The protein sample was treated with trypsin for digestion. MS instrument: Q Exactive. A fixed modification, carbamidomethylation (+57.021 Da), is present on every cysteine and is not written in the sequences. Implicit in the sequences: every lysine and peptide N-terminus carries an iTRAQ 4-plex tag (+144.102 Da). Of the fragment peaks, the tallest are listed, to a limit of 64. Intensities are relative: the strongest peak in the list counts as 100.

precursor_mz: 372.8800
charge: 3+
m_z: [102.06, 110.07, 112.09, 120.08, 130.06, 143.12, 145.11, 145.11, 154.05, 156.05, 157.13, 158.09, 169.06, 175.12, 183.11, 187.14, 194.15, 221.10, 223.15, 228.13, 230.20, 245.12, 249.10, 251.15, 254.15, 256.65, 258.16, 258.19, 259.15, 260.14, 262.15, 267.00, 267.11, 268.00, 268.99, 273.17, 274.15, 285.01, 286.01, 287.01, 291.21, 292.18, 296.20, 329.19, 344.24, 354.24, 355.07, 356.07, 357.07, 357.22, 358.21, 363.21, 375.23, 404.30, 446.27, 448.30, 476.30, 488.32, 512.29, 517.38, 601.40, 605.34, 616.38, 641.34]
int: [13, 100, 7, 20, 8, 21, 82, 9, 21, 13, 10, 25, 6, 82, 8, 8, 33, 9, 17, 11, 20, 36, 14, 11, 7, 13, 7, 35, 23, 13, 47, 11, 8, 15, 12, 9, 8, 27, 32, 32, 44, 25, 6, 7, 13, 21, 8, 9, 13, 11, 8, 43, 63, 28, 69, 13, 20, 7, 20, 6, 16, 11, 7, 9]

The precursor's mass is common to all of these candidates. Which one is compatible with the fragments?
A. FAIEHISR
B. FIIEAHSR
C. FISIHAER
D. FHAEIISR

Candidate A: FAIEHISR.

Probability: 99%
Ions assigned: {"110.07": "imm(H)", "145.11": "tag ion", "175.12": "y1+", "375.23": "y3+", "262.15": "y2+", "363.21": "b2+", "245.12": "y2-NH3+", "158.09": "y1-NH3+", "292.18": "b1+", "512.29": "y4+", "476.30": "b3+", "120.08": "imm(F)", "223.15": "internal HI-CO", "249.10": "internal EH-H2O", "448.30": "a3+", "256.65": "y4++", "102.06": "imm(E)", "605.34": "b4+", "251.15": "internal HI", "357.22": "y3-H2O+", "641.34": "y5+", "358.21": "y3-NH3+", "267.11": "internal EH", "112.09": "imm(R-NH3)"}